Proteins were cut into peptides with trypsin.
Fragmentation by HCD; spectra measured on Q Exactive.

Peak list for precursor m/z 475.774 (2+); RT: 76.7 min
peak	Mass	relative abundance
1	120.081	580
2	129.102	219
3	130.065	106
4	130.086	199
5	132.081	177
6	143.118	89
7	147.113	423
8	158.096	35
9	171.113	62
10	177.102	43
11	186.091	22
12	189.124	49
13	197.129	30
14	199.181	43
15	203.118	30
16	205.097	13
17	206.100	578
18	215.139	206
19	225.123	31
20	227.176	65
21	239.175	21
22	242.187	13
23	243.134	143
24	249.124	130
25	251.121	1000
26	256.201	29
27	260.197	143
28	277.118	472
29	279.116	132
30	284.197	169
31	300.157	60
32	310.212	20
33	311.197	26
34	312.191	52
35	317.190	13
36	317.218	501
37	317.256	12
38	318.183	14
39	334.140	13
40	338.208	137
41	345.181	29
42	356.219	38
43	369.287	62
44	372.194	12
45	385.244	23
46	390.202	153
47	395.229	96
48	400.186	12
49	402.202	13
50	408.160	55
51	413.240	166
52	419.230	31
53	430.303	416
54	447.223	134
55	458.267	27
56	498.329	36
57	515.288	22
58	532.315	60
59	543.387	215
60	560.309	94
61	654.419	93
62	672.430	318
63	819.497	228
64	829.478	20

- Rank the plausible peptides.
  MFEILGIK
Probability correct: 99%
Other candidates: nothing close

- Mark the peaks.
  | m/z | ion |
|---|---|
| 120.081 | imm. F |
| 129.102 | y1-H2O+ |
| 130.086 | y1-NH3+ |
| 143.118 | int(LG-CO) |
| 147.113 | y1+ |
| 171.113 | int(LG) |
| 199.181 | int(IL-CO) |
| 215.139 | int(EI-CO) |
| 225.123 | int(EI-H2O) |
| 227.176 | int(IL) |
| 242.187 | y2-H2O+ |
| 243.134 | int(EI) |
| 249.124 | int(FE-CO) |
| 251.121 | a2+ |
| 260.197 | y2+ |
| 277.118 | int(FE) |
| 279.116 | b2+ |
| 284.197 | int(ILG) |
| 317.218 | y3+ |
| 338.208 | int(EIL-H2O) |
| 356.219 | int(EIL) |
| 372.194 | int(FEI-H2O) |
| 390.202 | int(FEI) |
| 408.160 | b3+ |
| 413.240 | int(EILG) |
| 430.303 | y4+ |
| 543.387 | y5+ |
| 654.419 | y6-H2O+ |
| 672.430 | y6+ |
| 819.497 | y7+ |

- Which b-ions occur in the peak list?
  b2 and b3.